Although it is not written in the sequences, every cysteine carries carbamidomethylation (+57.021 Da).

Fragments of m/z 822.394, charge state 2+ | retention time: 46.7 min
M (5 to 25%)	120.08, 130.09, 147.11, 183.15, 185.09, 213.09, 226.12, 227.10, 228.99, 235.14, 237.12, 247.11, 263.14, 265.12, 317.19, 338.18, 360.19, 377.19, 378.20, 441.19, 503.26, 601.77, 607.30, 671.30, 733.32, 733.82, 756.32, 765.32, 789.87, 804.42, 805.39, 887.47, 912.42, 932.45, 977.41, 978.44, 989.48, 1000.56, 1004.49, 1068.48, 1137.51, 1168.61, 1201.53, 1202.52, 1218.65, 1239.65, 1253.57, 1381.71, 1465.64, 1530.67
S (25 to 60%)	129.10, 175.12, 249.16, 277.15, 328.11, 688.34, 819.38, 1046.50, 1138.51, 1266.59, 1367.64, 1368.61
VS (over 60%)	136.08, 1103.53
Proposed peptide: IYTYGGGIMGQADAAR
Estimated confidence: almost certain, 99%
Modifications: none
Molecular formula: C71H110N20O23S
Calculated monoisotopic mass: 1642.7773 Da
Share of listed intensity explained: 53%
Bonds covered: 11 of 15
Precursor neutral mass: 1642.773 Da
Stretches of unproven order: I1-Y2, G10-Q11, A12-D13
Matched peaks: 1103.53 y12, 136.08 immonium Y, 249.16 a2, 819.38 y8, 1266.59 y13, 1367.64 y14, 277.15 b2, 1046.50 y11, 688.34 y7, 175.12 y1, 317.19 y3, 237.12 int(YT-CO), 360.19 b3-H2O, 989.48 y10, 378.20 b3, 932.45 y9, 265.12 int(YT), 671.30 y7-NH3, 247.11 int(YT-H2O), 503.26 y5

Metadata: Recorded for this sample: organism: Metallosphaera javensis; material: whole cells; treatment: none (host monoculture). Proteins were cut into peptides with trypsin. Instrument: Orbitrap Exploris 480, HCD.